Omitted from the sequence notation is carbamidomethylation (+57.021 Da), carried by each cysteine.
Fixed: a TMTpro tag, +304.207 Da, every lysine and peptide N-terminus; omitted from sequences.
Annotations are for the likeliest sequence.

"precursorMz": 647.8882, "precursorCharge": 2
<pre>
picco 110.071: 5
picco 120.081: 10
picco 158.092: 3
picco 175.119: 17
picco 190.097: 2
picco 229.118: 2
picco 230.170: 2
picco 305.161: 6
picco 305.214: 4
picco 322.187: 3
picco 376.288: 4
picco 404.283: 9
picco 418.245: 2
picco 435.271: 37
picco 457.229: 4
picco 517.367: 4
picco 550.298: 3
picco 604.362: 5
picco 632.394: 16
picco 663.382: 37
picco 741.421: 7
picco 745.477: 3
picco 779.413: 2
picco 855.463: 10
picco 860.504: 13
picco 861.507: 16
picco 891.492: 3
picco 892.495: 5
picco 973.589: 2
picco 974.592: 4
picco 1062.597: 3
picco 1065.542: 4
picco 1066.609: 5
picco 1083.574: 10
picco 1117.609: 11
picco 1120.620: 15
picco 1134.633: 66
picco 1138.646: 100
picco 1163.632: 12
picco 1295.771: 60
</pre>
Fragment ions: 175.119 = y1 | 322.187 = y2 | 435.271 = y3 | 550.298 = y4 | 663.382 = y5 | 891.492 = y7 | 404.283 = b1 | 517.367 = b2 | 632.394 = b3 | 745.477 = b4 | 860.504 = b5 | 973.589 = b6 | 158.092 = y1-17 | 305.161 = y2-17 | 418.245 = y3-17 | 376.288 = a1 | 457.229 = internal LDLD | 120.081 = imm. F | 305.214 = cleaved tag
Best match: VLDLDLFR
Probability: 99%
Competing matches: none
PTMs: only the fixed ones
Elemental formula: C54[13C]7H100N12[15N]2O16
Error: +0.1 ppm
Explained intensity: 34%
Bonds covered: 7 of 7
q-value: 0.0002
Protein: Serine--tRNA ligase, cytoplasmic (Sars1, Q6P799)
Location: 2-9
Precursor neutral mass: 1293.762 Da
Residues whose order the peaks leave open: none

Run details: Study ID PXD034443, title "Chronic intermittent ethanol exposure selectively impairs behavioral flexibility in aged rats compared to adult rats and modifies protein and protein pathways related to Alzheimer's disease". Species sampled: Rattus norvegicus. Experimental condition: material: hippocampus; time: aged (70 weeks old at start); tmt mix: ethanol gavage and water gavage rats; fraction: 11. Enzyme used for proteolysis: trypsin. Measured on Q Exactive HF.